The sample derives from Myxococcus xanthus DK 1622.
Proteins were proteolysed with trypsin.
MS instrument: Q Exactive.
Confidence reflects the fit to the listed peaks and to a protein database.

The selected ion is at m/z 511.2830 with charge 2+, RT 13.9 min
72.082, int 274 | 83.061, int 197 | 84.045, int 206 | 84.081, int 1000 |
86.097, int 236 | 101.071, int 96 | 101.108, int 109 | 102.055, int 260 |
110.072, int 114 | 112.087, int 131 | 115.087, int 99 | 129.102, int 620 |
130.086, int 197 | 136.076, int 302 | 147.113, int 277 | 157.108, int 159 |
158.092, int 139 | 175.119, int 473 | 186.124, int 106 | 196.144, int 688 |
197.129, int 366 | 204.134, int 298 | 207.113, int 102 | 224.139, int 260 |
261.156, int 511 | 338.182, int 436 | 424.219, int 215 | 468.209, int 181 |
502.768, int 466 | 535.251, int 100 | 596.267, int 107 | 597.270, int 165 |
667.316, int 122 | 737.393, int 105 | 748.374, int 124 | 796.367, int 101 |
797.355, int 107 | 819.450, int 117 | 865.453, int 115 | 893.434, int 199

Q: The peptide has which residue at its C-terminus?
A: Arginine (R).

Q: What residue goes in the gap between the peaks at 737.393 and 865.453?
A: For a gap of 128.060, the match is glutamine (Q), with residue mass 128.059.

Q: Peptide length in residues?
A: Residue count: 9.

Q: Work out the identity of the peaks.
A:
- y1, 175.12
- y7, 737.39
- y8, 865.45
- b7, 748.37
- y1-H2O, 157.11
- y1-NH3, 158.09
- precursor-NH3^2+, 502.77
- imm(V), 72.08
- imm(Q-NH3), 84.05
- imm(Q), 101.07
- imm(R-NH3), 112.09

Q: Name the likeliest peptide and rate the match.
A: RQTFGASVR
Probability correct: 99%